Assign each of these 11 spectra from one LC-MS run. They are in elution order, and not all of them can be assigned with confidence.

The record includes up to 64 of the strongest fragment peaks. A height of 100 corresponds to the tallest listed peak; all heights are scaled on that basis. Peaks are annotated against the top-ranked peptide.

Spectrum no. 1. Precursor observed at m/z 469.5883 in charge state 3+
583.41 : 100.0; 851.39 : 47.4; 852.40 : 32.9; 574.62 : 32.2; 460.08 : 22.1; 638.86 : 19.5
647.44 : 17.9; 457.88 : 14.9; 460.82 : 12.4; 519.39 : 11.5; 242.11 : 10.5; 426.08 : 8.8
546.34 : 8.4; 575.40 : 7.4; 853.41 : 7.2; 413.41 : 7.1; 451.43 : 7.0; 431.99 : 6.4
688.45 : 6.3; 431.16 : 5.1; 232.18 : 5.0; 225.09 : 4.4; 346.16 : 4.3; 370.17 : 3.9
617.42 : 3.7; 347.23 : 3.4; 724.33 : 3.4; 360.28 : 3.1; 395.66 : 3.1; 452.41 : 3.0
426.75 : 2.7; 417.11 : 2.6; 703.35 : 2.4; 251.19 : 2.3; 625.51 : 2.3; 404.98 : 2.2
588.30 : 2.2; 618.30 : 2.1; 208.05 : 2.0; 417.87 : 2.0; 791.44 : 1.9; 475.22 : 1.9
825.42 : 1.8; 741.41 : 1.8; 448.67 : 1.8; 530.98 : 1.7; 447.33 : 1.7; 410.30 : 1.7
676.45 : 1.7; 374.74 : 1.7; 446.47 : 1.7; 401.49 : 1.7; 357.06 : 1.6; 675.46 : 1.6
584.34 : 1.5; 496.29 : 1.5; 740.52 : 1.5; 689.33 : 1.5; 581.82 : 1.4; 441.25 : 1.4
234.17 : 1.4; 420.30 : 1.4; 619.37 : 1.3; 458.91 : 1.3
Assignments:
| m/z | ion |
|---|---|
| 232.18 | y2 |
| 546.34 | y5 |
| 617.42 | y6 |
| 688.45 | y7 |
| 413.41 | y8++ |
| 519.39 | y10++ |
| 583.41 | y11++ |
| 647.44 | y12++ |
| 242.11 | b2 |
| 370.17 | b3 |
| 360.28 | b6++ |
| 588.30 | b11++ |
| 225.09 | b2-NH3 |
| 457.88 | b9-H2O++ |
| 689.33 | y7 isotope |
Possible peptides:
1. IQQVIHAAAQN[Deamidated]GR: 95%
2. IQQVIHAAAQ[Deamidated]NGR: 5%
These differ only in where the modification sits.
Observed mass: 1405.743 Da

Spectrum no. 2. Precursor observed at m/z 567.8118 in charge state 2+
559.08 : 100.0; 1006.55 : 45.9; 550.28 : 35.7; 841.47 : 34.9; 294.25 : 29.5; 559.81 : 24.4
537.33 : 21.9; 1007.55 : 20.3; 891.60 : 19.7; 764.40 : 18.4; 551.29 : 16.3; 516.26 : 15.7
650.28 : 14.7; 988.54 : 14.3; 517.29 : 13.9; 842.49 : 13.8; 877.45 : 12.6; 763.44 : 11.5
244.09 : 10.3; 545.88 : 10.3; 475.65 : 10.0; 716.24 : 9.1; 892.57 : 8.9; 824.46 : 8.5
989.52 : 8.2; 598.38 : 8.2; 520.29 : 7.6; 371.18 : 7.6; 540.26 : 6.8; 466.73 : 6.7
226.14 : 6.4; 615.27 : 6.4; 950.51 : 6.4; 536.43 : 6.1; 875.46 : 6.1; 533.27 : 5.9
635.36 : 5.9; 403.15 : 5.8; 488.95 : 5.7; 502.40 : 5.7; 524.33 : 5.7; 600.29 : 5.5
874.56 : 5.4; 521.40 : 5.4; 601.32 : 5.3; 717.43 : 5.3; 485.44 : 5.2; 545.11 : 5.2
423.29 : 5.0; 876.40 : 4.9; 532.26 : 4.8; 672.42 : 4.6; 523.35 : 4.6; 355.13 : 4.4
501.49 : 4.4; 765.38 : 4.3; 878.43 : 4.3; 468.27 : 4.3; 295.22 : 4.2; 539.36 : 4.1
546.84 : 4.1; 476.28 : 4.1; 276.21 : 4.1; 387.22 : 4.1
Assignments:
| m/z | ion |
|---|---|
| 294.25 | y2 |
| 423.29 | y3 |
| 537.33 | y4 |
| 650.28 | y5 |
| 763.44 | y6 |
| 891.60 | y7 |
| 1006.55 | y8 |
| 244.09 | b2 |
| 485.44 | b4 |
| 598.38 | b5 |
| 841.47 | b7 |
| 988.54 | b8 |
| 276.21 | y2-H2O |
| 520.29 | y4-NH3 |
| 874.56 | y7-NH3 |
| 226.14 | b2-H2O |
| 355.13 | b3-NH3 |
| 468.27 | b4-NH3 |
| 824.46 | b7-NH3 |
| 559.08 | precursor-H2O++ |
| 842.49 | b7 isotope |
| 892.57 | y7 isotope |
| 1007.55 | y8 isotope |
Possible peptides:
1. KN[Deamidated]QLINEFK: 90%
2. KNQ[Deamidated]LINEFK: 5%
These differ only in where the modification sits.
Observed mass: 1133.609 Da

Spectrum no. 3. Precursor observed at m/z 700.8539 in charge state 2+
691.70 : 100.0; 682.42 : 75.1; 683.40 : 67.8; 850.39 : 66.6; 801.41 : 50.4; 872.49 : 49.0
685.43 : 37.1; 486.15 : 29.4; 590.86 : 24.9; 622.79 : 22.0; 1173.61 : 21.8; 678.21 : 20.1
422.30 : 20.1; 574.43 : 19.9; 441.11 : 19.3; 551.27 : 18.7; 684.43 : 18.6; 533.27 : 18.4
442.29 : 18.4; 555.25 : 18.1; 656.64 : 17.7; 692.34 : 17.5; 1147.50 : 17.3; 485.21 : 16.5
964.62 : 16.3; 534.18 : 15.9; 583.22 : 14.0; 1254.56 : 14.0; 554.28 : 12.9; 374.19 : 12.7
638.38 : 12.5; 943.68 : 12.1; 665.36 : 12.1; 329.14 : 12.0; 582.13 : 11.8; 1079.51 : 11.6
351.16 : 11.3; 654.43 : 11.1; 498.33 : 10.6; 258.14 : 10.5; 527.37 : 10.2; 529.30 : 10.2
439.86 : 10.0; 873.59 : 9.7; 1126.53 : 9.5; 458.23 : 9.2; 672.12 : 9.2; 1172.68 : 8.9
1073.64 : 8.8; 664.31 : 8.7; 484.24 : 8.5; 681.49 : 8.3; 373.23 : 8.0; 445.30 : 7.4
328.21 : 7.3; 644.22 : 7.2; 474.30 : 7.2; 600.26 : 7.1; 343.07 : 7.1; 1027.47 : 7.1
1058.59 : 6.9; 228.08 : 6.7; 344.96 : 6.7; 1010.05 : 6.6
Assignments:
| m/z | ion |
|---|---|
| 374.19 | y3 |
| 445.30 | y4 |
| 574.43 | y5 |
| 801.41 | y7 |
| 872.49 | y8 |
| 943.68 | y9 |
| 1058.59 | y10 |
| 1173.61 | y11 |
| 644.22 | y12++ |
| 228.08 | b2 |
| 343.07 | b3 |
| 458.23 | b4 |
| 529.30 | b5 |
| 600.26 | b6 |
| 1027.47 | b10 |
| 1126.53 | b11 |
| 1254.56 | b12 |
| 258.14 | y2-NH3 |
| 685.43 | y6-NH3 |
| 441.11 | b4-NH3 |
| 582.13 | b6-H2O |
| 583.22 | b6-NH3 |
| 682.42 | b7-NH3 |
| 691.70 | precursor-H2O++ |
| 873.59 | y8 isotope |
Possible peptides:
1. LNDN[Deamidated]AAVQEAVQK: 98%
Observed mass: 1399.693 Da

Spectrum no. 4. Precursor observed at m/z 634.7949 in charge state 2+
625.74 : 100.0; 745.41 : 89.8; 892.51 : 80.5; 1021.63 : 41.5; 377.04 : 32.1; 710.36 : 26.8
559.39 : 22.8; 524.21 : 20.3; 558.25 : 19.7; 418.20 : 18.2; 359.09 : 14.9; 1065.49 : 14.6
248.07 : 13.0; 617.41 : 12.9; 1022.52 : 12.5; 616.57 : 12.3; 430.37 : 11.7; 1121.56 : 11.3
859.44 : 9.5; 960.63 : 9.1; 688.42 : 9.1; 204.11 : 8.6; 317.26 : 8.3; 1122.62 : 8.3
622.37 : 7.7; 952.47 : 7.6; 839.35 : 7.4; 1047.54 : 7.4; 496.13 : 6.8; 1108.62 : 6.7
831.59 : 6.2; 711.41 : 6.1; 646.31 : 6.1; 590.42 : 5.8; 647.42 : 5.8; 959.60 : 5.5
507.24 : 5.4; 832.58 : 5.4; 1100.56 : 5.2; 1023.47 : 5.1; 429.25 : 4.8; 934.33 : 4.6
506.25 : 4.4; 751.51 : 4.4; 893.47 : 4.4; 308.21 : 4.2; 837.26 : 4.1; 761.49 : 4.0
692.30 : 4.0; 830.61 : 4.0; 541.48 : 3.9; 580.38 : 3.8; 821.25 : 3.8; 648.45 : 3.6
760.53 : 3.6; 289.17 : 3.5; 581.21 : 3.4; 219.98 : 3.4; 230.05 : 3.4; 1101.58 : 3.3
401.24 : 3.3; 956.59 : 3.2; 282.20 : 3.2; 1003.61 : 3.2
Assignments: no ion series assigned
Possible peptides: no peptide assigned
Observed mass: 1267.575 Da

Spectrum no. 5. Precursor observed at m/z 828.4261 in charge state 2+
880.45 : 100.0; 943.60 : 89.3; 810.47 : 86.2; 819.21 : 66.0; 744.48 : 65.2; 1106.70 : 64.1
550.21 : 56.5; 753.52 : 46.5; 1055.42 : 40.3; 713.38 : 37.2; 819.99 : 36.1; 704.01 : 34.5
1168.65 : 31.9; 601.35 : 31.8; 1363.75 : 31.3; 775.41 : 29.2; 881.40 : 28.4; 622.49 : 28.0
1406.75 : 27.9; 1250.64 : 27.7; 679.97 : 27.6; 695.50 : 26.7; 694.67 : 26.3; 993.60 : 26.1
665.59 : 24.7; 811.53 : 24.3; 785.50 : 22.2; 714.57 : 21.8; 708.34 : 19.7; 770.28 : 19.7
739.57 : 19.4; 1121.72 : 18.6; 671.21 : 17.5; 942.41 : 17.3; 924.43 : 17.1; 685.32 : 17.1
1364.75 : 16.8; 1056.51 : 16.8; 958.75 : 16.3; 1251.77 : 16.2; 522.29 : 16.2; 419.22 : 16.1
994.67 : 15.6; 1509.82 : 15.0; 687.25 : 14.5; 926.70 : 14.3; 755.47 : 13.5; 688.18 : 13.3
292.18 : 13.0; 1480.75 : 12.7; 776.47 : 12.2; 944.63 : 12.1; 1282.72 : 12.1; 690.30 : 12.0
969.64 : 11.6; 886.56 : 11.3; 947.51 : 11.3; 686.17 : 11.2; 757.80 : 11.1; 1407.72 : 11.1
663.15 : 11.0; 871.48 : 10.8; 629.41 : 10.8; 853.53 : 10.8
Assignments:
| m/z | ion |
|---|---|
| 601.35 | y5 |
| 785.50 | y7 |
| 886.56 | y8 |
| 943.60 | y9 |
| 1106.70 | y10 |
| 622.49 | y11++ |
| 679.97 | y12++ |
| 550.21 | b5 |
| 713.38 | b6 |
| 770.28 | b7 |
| 871.48 | b8 |
| 942.41 | b9 |
| 1055.42 | b10 |
| 1168.65 | b11 |
| 1282.72 | b12 |
| 1509.82 | b14 |
| 755.47 | b14++ |
| 924.43 | b9-H2O |
| 522.29 | a5 |
| 685.32 | a6 |
| 819.21 | precursor-H2O++ |
| 944.63 | y9 isotope |
| 1056.51 | b10 isotope |
Possible peptides:
1. [Delta:H(2)C(2)]-VGDDHYGTAILNNLK: 80%
Observed mass: 1654.838 Da

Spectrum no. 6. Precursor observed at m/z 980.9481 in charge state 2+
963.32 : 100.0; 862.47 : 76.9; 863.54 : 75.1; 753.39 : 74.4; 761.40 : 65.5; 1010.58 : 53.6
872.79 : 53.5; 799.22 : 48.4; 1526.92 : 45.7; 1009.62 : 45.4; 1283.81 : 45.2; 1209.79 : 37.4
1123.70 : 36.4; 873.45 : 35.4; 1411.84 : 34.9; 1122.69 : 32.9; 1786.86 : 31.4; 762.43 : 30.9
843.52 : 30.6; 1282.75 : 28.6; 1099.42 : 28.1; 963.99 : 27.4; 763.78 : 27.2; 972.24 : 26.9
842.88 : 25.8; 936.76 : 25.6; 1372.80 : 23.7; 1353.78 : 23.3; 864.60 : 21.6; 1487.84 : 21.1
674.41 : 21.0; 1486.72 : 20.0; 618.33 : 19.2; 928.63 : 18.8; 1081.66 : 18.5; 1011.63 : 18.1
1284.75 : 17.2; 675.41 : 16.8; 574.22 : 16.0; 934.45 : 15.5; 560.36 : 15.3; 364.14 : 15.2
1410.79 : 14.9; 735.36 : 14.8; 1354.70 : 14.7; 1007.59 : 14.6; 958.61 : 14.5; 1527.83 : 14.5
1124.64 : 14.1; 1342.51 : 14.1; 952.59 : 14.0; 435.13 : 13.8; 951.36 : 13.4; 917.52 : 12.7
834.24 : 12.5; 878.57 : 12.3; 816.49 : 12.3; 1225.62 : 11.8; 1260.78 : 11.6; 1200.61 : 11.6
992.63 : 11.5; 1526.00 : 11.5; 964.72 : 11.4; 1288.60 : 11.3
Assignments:
| m/z | ion |
|---|---|
| 560.36 | y5 |
| 674.41 | y6 |
| 761.40 | y7 |
| 862.47 | y8 |
| 1009.62 | y9 |
| 1122.69 | y10 |
| 1282.75 | y11 |
| 1353.78 | y12 |
| 1410.79 | y13 |
| 799.22 | y15++ |
| 872.79 | y16++ |
| 364.14 | b3 |
| 435.13 | b4 |
| 951.36 | b9 |
| 1487.84 | b14 |
| 992.63 | y9-NH3 |
| 934.45 | b9-NH3 |
| 762.43 | y7 isotope |
| 1354.70 | y12 isotope |
Possible peptides:
1. SEFAN[Deamidated]GAC[Carbamidomethyl]LFTSNSNAIR picked at isotope +1: 90%
Observed mass: 1959.882 Da (M+1 peak)

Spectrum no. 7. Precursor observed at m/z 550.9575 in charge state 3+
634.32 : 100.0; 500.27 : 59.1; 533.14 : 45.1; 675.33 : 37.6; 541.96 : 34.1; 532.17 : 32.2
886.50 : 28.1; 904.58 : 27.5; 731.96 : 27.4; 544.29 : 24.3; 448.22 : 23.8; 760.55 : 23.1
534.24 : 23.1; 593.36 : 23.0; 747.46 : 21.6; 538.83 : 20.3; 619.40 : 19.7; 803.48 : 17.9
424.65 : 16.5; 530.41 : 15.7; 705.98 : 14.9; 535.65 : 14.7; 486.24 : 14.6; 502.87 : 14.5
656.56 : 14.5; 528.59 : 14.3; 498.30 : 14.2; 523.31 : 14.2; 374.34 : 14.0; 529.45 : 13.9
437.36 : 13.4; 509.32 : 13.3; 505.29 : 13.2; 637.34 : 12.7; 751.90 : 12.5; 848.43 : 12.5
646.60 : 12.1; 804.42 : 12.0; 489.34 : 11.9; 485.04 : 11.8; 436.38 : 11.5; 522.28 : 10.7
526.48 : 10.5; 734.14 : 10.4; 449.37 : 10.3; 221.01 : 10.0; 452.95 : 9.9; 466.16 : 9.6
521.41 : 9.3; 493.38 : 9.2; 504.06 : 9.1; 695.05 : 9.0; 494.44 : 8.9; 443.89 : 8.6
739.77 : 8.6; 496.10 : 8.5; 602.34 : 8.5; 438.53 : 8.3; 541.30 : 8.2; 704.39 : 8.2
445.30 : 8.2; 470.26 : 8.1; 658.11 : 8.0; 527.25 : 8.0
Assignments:
| m/z | ion |
|---|---|
| 448.22 | y4 |
| 634.32 | y6 |
| 747.46 | y7 |
| 848.43 | y8 |
| 498.30 | y9++ |
| 470.26 | b5 |
| 803.48 | b8 |
| 904.58 | b9 |
| 452.95 | b9++ |
| 509.32 | b10++ |
| 602.34 | b12++ |
| 886.50 | b9-H2O |
| 500.27 | b10-H2O++ |
| 804.42 | b8 isotope |
Possible peptides:
1. IGIADSVFTISVN[Deamidated]GEK: 85%
Observed mass: 1649.851 Da

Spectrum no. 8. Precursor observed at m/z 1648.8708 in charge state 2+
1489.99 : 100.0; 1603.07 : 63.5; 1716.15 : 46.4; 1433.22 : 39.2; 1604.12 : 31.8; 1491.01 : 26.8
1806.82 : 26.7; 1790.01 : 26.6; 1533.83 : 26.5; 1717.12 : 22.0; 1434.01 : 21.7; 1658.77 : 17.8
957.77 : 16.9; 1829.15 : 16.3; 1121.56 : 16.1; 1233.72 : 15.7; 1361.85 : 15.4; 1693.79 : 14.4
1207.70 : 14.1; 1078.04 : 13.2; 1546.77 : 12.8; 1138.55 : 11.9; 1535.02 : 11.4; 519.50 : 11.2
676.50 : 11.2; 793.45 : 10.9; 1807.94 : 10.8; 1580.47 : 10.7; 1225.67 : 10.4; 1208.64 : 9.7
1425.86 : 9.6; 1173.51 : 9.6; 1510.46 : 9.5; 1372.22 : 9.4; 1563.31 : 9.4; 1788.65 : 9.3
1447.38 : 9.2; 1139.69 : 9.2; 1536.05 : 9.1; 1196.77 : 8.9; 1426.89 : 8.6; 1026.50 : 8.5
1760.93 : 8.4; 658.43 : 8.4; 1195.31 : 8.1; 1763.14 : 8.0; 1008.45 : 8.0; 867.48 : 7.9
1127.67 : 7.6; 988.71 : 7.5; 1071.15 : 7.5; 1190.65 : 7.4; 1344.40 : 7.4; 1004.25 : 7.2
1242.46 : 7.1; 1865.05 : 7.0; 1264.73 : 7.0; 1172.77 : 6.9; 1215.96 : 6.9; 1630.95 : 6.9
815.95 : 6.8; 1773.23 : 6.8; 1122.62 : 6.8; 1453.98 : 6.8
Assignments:
| m/z | ion |
|---|---|
| 957.77 | y10 |
| 1233.72 | y12 |
| 1361.85 | y13 |
| 1489.99 | y15 |
| 1603.07 | y16 |
| 1716.15 | y17 |
| 1829.15 | y18 |
| 1071.15 | y21++ |
| 1563.31 | y30++ |
| 1242.46 | b12 |
| 1693.79 | b16 |
| 1806.82 | b17 |
| 1215.96 | y12-H2O |
| 1138.55 | b11-NH3 |
| 1225.67 | b12-NH3 |
| 1790.01 | b17-NH3 |
| 1433.22 | y28++ or y14 |
| 1139.69 | b11-NH3 isotope |
| 1491.01 | y15 isotope |
| 1604.12 | y16 isotope |
| 1717.12 | y17 isotope |
| 1807.94 | b17 isotope |
Possible peptides:
1. GNQMPDDVNALSPQIIIGAQYIQTAGVALGLK picked at isotope +1: 45%
2. GNQMPDDVNALSPQIIIGAQYIQTAGVALGIK picked at isotope +1: 45%
The sequence fits with Ile and with Leu.
Observed mass: 3295.727 Da (M+1 peak)

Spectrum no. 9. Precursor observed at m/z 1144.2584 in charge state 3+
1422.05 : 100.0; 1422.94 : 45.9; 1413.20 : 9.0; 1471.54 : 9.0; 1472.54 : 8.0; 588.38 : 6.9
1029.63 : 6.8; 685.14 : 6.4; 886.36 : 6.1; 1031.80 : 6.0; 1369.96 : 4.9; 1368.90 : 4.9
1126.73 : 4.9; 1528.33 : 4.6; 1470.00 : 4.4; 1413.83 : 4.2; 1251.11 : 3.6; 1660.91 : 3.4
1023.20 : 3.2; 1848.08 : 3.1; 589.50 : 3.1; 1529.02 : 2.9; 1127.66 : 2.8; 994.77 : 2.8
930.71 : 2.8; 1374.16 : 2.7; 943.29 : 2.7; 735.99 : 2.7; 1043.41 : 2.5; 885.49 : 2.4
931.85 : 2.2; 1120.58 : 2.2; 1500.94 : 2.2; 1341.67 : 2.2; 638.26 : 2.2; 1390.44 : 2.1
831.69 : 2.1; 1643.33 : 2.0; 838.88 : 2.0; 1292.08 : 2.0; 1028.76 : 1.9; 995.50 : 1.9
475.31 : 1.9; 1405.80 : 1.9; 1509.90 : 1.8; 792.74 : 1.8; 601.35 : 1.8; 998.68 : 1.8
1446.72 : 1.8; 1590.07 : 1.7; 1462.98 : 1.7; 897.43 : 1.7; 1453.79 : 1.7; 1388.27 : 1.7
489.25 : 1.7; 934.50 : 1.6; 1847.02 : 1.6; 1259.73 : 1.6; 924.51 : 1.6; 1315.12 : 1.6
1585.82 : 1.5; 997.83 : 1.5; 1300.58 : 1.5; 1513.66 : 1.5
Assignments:
| m/z | ion |
|---|---|
| 930.71 | y8 |
| 1369.96 | y12 |
| 735.99 | y13++ |
| 886.36 | y15++ |
| 1374.16 | y23++ |
| 1471.54 | y25++ |
| 1528.33 | y26++ |
| 588.38 | b5 |
| 1660.91 | b14 |
| 1847.02 | b15 |
| 1031.80 | b17++ |
| 1251.11 | b21++ |
| 1422.05 | b24++ |
Possible peptides:
1. FDILVPITEFDRDVWNTPNN[Deamidated]IVNQLSELK: 30%
2. FDILVPITEFDRDVWNTPN[Deamidated]NIVNQLSELK: 30%
3. FDILVPITEFDRDVWN[Deamidated]TPNNIVNQLSELK: 20%
These differ only in where the modification sits.
Observed mass: 3429.753 Da

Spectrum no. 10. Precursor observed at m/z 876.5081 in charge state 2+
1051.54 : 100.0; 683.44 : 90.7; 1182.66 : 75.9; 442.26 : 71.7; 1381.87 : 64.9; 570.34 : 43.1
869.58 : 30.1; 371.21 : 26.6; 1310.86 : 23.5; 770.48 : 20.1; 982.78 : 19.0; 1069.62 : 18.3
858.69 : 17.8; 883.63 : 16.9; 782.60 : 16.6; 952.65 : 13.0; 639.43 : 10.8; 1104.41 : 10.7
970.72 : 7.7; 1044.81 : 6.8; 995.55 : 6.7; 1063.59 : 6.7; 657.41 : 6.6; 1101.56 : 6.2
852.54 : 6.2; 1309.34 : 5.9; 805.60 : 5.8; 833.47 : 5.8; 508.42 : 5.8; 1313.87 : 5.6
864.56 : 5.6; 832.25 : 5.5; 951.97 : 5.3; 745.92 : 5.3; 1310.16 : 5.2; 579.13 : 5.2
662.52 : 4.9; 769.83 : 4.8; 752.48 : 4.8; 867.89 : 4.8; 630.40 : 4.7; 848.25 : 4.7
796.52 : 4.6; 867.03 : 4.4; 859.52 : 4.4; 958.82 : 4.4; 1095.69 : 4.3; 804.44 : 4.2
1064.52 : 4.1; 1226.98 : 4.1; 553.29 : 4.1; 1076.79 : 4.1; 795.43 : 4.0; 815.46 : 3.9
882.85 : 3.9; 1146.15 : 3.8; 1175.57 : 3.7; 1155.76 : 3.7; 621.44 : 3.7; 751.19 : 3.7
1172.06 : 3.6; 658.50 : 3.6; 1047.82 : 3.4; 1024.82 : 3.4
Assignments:
| m/z | ion |
|---|---|
| 371.21 | y3 |
| 442.26 | y4 |
| 570.34 | y5 |
| 683.44 | y6 |
| 782.60 | y7 |
| 869.58 | y8 |
| 982.78 | y9 |
| 1095.69 | y10 |
| 1313.87 | y12 |
| 657.41 | b6 |
| 770.48 | b7 |
| 883.63 | b8 |
| 970.72 | b9 |
| 1069.62 | b10 |
| 1182.66 | b11 |
| 1310.86 | b12 |
| 1381.87 | b13 |
| 553.29 | y5-NH3 |
| 852.54 | y8-NH3 |
| 508.42 | b5-H2O |
| 639.43 | b6-H2O |
| 752.48 | b7-H2O |
| 952.65 | b9-H2O |
| 1051.54 | b10-H2O |
| 658.50 | b6 isotope |
Possible peptides:
1. [Delta:H(2)C(2)]-EGLLSMLLSVLQAPVR: 90%
Observed mass: 1751.002 Da

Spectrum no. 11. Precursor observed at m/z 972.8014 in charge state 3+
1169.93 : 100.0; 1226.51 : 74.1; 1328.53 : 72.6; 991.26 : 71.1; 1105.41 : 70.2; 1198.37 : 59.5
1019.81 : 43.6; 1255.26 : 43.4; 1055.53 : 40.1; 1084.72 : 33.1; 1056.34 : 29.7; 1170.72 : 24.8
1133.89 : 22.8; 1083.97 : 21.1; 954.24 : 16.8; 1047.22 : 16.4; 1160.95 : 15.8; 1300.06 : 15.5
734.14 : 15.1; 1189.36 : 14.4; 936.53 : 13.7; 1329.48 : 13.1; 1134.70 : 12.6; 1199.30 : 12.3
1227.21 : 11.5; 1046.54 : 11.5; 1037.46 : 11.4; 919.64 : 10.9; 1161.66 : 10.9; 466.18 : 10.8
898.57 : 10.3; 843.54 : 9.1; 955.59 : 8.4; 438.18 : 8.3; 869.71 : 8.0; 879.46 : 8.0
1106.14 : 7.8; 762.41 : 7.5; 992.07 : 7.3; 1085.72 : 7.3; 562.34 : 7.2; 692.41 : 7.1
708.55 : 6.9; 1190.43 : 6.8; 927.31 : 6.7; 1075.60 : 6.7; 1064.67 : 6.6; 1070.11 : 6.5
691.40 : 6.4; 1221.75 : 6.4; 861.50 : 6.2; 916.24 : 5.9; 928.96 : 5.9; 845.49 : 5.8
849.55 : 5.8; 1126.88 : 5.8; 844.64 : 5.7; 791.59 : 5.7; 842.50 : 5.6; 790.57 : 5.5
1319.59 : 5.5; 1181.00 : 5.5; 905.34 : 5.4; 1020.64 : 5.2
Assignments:
| m/z | ion |
|---|---|
| 849.55 | y8 |
| 734.14 | y13++ |
| 898.57 | y16++ |
| 1055.53 | y19++ |
| 1105.41 | y20++ |
| 1169.93 | y21++ |
| 1226.51 | y22++ |
| 1300.06 | y23++ |
| 1328.53 | y24++ |
| 466.18 | b4 |
| 708.55 | b6 |
| 1070.11 | b19++ |
| 1126.88 | b20++ |
| 1046.54 | y19-H2O++ |
| 438.18 | a4 |
| 936.53 | y9 or b8 |
| 991.26 | y18++ or b17++ |
Possible peptides:
1. [Carbamidomethyl]-GFGFIEVEGQDDVFVHFSAIQGEGFK: 35%
Observed mass: 2915.382 Da

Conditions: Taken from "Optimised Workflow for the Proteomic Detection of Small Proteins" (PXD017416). The biological material was derived from Bacillus subtilis subsp. subtilis str. 168. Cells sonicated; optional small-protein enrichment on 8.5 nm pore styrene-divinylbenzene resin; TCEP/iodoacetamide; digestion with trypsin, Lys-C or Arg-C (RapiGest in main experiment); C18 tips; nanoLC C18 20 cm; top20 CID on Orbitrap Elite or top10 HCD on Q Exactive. The sample: strain: 168 trp+; material: cells; extract: trypsin digest; method: LTQ Orbitrap Elite, CID. Cleaved with trypsin. These are CID spectra. Fragments were measured at unit resolution, so match them within 0.5 m/z.